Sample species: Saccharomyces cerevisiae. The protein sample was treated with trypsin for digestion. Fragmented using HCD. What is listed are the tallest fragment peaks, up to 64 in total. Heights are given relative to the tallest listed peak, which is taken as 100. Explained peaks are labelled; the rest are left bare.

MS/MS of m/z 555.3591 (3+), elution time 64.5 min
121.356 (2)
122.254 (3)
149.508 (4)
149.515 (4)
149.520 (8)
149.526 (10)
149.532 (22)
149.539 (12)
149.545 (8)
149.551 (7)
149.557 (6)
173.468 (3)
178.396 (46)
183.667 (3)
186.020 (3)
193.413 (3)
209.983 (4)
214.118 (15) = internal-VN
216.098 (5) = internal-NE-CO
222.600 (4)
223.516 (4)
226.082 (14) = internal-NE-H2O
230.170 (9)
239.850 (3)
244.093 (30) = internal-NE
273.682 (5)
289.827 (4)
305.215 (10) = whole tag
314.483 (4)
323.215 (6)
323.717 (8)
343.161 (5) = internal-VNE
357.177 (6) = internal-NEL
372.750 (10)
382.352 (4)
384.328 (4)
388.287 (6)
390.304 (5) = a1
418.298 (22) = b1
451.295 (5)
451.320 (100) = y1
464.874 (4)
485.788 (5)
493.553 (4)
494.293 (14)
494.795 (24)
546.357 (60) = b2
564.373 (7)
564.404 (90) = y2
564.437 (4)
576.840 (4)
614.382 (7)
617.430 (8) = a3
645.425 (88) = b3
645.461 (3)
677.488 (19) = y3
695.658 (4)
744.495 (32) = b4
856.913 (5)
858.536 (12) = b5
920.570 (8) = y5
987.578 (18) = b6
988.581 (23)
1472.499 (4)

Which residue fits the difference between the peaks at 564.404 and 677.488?
Peak-to-peak difference 113.084; matches leucine or isoleucine (L/I), residue mass 113.084.

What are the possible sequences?
(+304.21)-LQVVNELLK(+304.21) (99%)